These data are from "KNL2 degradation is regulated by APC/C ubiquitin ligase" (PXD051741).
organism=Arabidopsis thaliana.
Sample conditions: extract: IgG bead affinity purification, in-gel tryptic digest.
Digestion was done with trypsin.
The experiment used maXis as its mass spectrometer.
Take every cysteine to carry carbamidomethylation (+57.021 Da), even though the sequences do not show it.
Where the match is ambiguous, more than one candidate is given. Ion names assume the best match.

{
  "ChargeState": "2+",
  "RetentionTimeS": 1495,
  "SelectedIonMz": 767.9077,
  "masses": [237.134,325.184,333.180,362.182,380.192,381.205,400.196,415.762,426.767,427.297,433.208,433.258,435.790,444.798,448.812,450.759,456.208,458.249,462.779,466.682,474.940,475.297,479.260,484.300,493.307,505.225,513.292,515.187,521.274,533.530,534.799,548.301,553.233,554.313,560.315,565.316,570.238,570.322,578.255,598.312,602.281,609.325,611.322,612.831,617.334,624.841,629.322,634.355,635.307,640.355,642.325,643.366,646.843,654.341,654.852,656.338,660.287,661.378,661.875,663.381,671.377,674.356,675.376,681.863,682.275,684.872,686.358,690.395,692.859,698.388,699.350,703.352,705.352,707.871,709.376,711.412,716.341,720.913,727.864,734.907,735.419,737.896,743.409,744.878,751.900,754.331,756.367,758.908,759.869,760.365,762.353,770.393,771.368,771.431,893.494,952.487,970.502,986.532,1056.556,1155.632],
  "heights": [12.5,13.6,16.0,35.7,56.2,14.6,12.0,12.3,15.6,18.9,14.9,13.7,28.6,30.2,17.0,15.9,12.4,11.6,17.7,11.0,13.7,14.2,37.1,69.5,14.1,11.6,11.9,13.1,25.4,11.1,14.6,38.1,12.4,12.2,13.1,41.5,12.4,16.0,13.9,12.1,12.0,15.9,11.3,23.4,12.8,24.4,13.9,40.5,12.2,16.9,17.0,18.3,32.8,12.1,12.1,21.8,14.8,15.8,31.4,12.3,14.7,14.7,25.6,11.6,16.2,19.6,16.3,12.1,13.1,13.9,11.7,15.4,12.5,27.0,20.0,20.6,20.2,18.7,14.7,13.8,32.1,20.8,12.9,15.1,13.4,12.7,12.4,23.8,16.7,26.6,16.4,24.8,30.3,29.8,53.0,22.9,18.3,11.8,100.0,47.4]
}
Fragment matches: 565.32 y5, 735.42 y7 +AV, 893.49 y9 +GT, 1056.56 y10 +Y, 1155.63 y11 +V, 646.84 y12^2 +H, 380.19 b3 +ELH, 479.26 b4 +V, 642.33 b5 +Y, 699.35 b6 +G, 970.50 b9 +TAV, 548.30 y5-NH3, 362.18 b3-H2O, 952.49 b9-H2O, 758.91 parent-H2O^2, 400.20 HVY internal
Peptide call: ELHVYGTAVPVHGR, probability 99%
Explained intensity: 28% | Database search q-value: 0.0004